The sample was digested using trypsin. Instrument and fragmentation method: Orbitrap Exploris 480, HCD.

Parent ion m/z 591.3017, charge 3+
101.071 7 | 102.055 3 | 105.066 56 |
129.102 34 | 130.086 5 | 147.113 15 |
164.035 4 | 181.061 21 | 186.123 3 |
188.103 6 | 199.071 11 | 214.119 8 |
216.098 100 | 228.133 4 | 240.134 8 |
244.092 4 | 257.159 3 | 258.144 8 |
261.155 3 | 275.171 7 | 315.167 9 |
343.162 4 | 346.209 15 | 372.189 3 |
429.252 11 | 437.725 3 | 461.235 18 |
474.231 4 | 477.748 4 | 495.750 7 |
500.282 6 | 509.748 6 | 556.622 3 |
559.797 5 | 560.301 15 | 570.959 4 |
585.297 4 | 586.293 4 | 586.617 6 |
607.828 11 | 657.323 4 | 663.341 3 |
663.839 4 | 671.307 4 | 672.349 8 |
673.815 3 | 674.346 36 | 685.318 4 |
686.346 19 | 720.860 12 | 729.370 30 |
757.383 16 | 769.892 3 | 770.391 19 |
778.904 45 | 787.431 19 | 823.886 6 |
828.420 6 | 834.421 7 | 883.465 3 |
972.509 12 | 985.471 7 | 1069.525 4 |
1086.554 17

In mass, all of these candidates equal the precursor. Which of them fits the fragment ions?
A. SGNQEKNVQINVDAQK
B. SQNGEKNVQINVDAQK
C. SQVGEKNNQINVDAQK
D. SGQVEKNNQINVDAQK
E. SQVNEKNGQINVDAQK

E fits best.

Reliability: 99%
Labelled peaks: 147.113: y1; 275.171: y2; 346.209: y3; 461.235: y4; 560.301: y5; 674.346: y6; 787.431: y7; 972.509: y9; 1086.554: y10; 607.828: y11++; 672.349: y12++; 729.370: y13++; 778.904: y14++; 216.098: b2; 315.167: b3; 686.346: b6; 985.471: b9; 129.102: y1-H2O; 130.086: y1-NH3; 257.159: y2-H2O; 258.144: y2-NH3; 657.323: y6-NH3; 1069.525: y10-NH3; 663.341: y12-H2O++; 663.839: y12-NH3++; 720.860: y13-NH3++; 769.892: y14-H2O++; 834.421: y15-NH3++; 199.071: b2-NH3; 188.103: a2; 585.297: parent-H2O+++; 186.123: int(VN-CO); 214.119: int(VN); 228.133: int(QV); 244.092: int(NE); 343.162: int(VNE); 372.189: int(NEK); 101.071: imm(Q); 102.055: imm(E)